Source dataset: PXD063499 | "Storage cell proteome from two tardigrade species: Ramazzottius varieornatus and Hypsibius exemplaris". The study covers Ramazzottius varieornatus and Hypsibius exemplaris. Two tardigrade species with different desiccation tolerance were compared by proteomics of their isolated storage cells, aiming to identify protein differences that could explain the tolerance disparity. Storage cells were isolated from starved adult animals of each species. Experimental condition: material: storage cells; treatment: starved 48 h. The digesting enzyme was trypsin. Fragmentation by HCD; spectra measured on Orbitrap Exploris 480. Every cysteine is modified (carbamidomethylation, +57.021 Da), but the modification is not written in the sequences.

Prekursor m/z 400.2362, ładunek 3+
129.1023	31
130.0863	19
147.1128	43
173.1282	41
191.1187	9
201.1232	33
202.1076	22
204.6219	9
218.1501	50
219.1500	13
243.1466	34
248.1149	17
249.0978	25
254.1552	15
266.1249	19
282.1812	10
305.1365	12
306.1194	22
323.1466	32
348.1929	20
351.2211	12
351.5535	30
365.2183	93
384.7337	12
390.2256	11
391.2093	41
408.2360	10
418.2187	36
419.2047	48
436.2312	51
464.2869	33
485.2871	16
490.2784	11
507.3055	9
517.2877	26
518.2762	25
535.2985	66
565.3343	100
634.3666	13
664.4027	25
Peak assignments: y5 = 565.33; y3 = 365.22; b5 = 535.30; b4 = 436.23; y2 = 218.15; b4-NH3 = 419.20; y1 = 147.11; b4-H2O = 418.22; y4 = 464.29; y2-NH3 = 201.12; b3 = 323.15; y1-H2O = 129.10; b5-H2O = 517.29; b2-NH3 = 249.10; y6 = 664.40; b5-NH3 = 518.28; b3-NH3 = 306.12; y3-NH3 = 348.19; y1-NH3 = 130.09; b2 = 266.12; b2-H2O = 248.11; b6 = 634.37; b3-H2O = 305.14; a4 = 408.24; a5 = 507.31
Putative peptide: QHGIVVTVFAK
Certainty: confident
Mods: none | Elemental formula: C56H91N15O14 | Taxon: Ramazzottius varieornatus